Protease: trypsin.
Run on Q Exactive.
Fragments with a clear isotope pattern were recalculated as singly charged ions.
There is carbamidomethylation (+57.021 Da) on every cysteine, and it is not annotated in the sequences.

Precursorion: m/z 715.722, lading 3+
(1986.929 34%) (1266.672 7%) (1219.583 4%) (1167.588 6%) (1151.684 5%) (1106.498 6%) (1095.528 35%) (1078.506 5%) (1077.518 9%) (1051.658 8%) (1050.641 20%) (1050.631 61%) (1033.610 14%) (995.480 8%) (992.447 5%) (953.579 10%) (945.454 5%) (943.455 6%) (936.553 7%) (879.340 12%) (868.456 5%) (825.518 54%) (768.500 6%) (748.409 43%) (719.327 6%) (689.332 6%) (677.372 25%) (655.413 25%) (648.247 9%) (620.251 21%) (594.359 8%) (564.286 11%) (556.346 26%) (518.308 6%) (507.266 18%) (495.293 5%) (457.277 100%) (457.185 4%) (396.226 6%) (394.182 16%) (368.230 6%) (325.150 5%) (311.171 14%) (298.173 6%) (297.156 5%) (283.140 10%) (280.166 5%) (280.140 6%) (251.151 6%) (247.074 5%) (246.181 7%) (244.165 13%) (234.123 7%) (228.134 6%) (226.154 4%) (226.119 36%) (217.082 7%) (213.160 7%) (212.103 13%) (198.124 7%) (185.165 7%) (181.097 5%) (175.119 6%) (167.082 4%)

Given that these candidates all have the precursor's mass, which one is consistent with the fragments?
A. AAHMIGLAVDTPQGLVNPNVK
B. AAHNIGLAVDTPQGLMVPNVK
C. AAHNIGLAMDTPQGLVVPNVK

AAHNIGLAMDTPQGLVVPNVK, option C.

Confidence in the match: very high
Peak assignments: 246.181 -> y2, 457.277 -> y4, 556.346 -> y5, 655.413 -> y6, 768.500 -> y7, 825.518 -> y8, 953.579 -> y9, 1050.631 -> y10, 1151.684 -> y11, 280.140 -> b3, 394.182 -> b4, 507.266 -> b5, 564.286 -> b6, 677.372 -> b7, 748.409 -> b8, 1095.528 -> b11, 689.332 -> b14^2+, 936.553 -> y9-NH3, 1033.610 -> y10-NH3, 1077.518 -> b11-H2O, 1078.506 -> b11-NH3, 185.165 -> internal LV-CO, 198.124 -> internal PQ-CO, 212.103 -> internal PN, 213.160 -> internal LV, 217.082 -> internal DT, 226.119 -> internal PQ, 228.134 -> internal NI, 247.074 -> internal MD, 283.140 -> internal PQG, 311.171 -> internal VPN, 396.226 -> internal PQGL, 495.293 -> internal PQGLV, 594.359 -> internal PQGLVV